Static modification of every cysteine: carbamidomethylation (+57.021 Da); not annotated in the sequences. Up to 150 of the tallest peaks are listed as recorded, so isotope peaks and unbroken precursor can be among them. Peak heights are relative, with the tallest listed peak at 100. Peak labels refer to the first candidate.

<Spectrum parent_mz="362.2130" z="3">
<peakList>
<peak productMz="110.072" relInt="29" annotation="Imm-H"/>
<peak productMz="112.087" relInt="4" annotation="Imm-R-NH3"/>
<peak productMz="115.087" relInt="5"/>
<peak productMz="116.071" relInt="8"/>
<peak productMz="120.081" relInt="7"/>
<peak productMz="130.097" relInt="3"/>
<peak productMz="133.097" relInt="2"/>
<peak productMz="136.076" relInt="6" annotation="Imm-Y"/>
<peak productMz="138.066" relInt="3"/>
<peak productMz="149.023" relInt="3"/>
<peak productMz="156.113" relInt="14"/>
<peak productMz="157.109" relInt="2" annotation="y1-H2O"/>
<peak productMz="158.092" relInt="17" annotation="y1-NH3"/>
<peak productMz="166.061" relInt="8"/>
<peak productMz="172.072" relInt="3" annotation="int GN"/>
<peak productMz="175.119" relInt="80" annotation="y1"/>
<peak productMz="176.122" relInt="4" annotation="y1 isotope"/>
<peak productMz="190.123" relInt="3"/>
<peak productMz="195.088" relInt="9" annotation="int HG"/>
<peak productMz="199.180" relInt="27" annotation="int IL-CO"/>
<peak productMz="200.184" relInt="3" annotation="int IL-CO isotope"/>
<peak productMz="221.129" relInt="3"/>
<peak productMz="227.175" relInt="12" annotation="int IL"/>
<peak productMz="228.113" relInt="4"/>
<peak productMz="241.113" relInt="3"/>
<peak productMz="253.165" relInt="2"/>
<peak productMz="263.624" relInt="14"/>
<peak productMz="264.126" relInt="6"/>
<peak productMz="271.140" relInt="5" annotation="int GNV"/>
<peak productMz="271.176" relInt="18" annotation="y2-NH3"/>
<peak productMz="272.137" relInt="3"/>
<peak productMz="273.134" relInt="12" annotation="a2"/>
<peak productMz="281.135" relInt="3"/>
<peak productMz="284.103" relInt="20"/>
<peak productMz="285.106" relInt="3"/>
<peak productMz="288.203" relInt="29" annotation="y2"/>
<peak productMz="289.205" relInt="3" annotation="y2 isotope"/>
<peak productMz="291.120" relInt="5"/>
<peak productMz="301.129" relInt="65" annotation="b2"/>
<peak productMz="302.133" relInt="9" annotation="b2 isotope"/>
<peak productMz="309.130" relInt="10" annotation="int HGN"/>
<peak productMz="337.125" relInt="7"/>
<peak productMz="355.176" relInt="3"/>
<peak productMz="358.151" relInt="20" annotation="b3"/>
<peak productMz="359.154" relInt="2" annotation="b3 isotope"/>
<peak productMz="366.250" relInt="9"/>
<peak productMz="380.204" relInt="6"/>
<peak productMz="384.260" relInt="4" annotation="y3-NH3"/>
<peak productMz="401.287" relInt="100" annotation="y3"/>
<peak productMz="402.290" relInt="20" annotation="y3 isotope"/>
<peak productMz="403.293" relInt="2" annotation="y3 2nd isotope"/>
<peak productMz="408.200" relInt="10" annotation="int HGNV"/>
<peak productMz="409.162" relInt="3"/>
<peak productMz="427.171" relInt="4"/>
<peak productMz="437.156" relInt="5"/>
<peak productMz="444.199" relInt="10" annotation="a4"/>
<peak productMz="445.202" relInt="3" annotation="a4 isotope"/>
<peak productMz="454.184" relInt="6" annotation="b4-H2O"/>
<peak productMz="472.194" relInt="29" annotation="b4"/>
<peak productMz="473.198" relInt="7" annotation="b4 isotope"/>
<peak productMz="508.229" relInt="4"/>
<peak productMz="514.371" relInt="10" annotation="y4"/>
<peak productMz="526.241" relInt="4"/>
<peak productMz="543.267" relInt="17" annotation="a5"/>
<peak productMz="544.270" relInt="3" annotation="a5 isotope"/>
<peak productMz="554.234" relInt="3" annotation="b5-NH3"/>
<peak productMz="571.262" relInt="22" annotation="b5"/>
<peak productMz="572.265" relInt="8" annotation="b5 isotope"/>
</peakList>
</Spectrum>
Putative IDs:
* YHGNVILLR (very strong)
PTMs: none | Share of listed intensity explained: 79% | Cleavages seen: 7 of 8 | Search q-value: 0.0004 | Protein: Fatty acid synthase (Fasn, P12785) | Protein positions: 2433-2441 | Species: Rattus norvegicus | Residues whose order the peaks leave open: Y1-H2

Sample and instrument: Sample organism: Rattus norvegicus. Sample details: method: nanoLC-MS/MS, data-dependent acquisition, label-free. Protease: trypsin.